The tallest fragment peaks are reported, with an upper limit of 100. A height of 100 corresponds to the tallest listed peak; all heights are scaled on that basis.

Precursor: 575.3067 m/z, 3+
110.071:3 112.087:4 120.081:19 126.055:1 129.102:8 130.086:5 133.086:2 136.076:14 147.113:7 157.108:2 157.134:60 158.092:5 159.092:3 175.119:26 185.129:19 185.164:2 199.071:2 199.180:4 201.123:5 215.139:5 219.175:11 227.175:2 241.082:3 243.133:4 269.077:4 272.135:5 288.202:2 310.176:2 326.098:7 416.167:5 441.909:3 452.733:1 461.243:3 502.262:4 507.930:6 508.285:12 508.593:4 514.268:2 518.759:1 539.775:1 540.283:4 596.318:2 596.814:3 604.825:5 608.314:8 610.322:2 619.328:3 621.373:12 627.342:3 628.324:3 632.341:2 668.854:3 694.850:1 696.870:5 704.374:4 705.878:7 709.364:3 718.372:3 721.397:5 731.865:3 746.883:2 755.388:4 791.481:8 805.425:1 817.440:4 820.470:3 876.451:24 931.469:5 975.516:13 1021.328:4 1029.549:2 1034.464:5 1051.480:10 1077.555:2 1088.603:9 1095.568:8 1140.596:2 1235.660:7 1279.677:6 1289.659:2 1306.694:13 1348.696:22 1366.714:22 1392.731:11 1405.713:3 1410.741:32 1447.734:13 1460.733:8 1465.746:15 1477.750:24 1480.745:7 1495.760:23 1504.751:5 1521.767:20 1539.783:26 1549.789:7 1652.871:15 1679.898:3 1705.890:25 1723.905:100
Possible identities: no peptide assigned
Observed mass: 1722.898 Da

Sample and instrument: The study's record names Spodoptera frugiperda and Trichoplusia ni. Experimental condition: strain: Sf21; material: cells; extract: tryptic peptides, high pH reversed-phase prefractionated; method: MaxQuant Andromeda peak list, HCD FTMS. Digestion was done with trypsin. Where isotope peaks gave a fragment's charge, it was converted to its singly charged m/z.